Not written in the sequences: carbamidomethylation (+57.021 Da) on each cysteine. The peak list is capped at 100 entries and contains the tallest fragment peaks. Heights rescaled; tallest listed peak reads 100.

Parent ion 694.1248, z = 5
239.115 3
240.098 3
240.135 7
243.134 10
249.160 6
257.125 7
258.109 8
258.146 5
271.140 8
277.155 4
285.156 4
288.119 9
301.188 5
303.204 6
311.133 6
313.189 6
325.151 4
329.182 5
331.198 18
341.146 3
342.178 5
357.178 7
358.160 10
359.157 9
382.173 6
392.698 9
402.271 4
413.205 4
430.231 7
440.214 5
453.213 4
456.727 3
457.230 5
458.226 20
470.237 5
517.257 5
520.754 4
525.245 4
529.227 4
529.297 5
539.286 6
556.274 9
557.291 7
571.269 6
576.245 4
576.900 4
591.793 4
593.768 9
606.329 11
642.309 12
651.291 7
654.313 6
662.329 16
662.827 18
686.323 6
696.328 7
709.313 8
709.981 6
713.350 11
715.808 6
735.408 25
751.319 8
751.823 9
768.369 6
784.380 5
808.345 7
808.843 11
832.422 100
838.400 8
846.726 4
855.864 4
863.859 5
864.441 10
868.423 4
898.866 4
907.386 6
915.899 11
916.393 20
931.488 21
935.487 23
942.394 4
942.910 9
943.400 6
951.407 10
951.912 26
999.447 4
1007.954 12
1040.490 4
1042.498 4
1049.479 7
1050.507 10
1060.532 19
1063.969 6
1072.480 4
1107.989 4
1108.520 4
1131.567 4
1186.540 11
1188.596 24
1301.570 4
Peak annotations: 331.198 -> y3 +PSK | 517.257 -> y5 +GE | 654.313 -> y6 +H | 768.369 -> y7 +N | 453.213 -> y8^2 +H | 1049.479 -> y10 +SG | 525.245 -> y10^2 | 1186.540 -> y11 +H | 593.768 -> y11^2 | 1301.570 -> y12 +D | 651.291 -> y12^2 | 715.808 -> y13^2 +E | 751.319 -> y14^2 +A | 808.345 -> y15^2 +N | 915.899 -> y17^2 +SQ | 951.407 -> y18^2 +A | 1007.954 -> y19^2 +L | 243.134 -> b2 +IE | 358.160 -> b3 +D | 457.230 -> b4 +V | 571.269 -> b5 +N | 642.309 -> b6 +A | 713.350 -> b7 +A | 784.380 -> b8 +A | 1040.490 -> b10 +QQ | 313.189 -> y3-H2O | 863.859 -> y16-NH3^2 | 907.386 -> y17-NH3^2 | 942.394 -> y18-H2O^2 | 942.910 -> y18-NH3^2 | 999.447 -> y19-NH3^2 | 696.328 -> b7-NH3 | 257.125 -> internal-NAA | 271.140 -> internal-AAQ | 285.156 -> internal-VNA | 342.178 -> internal-AAAQ | 751.823 -> y14^2 13C | 808.843 -> y15^2 13C | 916.393 -> y17^2 13C
Rank 1: IEDVNAAAQQAAAAQLASQNAEDHSGHNHGEPSK
P(correct): 0.99
Also possible: none found
PTMs: none; Calculated monoisotopic mass: 3465.5894 Da; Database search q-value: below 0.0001; Species: Gibberella zeae

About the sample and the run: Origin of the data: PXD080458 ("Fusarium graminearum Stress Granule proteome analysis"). The sample analysed here came from Fusarium graminearum. Sample details: extract: stress granule-enriched fraction. Enzymatic digestion was performed using trypsin. Measurements were performed with Q Exactive as the instrument.